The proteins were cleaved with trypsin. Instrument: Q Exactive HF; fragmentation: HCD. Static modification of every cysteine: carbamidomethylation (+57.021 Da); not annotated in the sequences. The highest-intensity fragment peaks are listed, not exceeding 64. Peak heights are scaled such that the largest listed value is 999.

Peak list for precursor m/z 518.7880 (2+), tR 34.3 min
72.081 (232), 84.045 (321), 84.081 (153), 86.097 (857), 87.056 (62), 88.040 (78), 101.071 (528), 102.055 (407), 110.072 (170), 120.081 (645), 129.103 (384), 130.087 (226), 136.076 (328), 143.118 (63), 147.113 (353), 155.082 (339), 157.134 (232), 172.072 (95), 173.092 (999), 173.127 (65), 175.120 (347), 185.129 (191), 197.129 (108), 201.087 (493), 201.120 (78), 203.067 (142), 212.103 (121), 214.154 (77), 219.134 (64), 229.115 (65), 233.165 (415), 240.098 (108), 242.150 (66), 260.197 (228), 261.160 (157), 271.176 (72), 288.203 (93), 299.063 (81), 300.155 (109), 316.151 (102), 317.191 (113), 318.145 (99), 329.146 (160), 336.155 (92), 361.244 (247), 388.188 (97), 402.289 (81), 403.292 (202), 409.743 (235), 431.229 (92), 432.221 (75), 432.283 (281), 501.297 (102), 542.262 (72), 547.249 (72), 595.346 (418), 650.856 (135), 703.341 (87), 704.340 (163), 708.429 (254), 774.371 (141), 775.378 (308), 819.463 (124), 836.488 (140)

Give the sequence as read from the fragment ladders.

The precursor appears at m/z 518.7880 with charge 2+; its neutral mass is 1035.561 Da.

y fragments, read from the C-terminus, starting with one water and one proton (19.018):
y1 147.113: +128.095 = K
y2 260.197: +113.084 = L/I
y3 361.244: +101.047 = T
y4 432.283: +71.039 = A
y5 595.346: +163.063 = Y
y6 708.429: +113.083 = L/I
y7 836.488: +128.059 = Q
Step from the last y ion to MH+: 200.08 = a gap that fits A + E (order open)

b series, read from the N-terminus, beginning at a proton (1.007):
b2 201.087: +200.080 = a gap that fits A + E (order open)
b3 329.146: +128.059 = Q

Sequence with mass gaps: [200.080]QLYATLK. L is written for L/I.

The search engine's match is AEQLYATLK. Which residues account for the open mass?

200.080 Da is AE, whose residues add up to 200.080.
Whole peptide: calculated 1035.560 Da, measured 1035.561.

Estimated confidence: almost certain, 99%
Labelled peaks: immonium E-H2O at 84.045, immonium K-NH3 at 84.081, immonium L/I at 86.097, immonium Q at 101.071, immonium E at 102.055, y1-H2O at 129.103, y1-NH3 at 130.087, immonium Y at 136.076, y1 at 147.113, a2 at 173.092, b2 at 201.087, y2 at 260.197, YAT-H2O internal at 318.145, b3 at 329.146, YAT internal at 336.155, y3 at 361.244, y7-H2O 2+ at 409.743, y4 at 432.283, y5 at 595.346, y6 at 708.429, y7-NH3 at 819.463, y7 at 836.488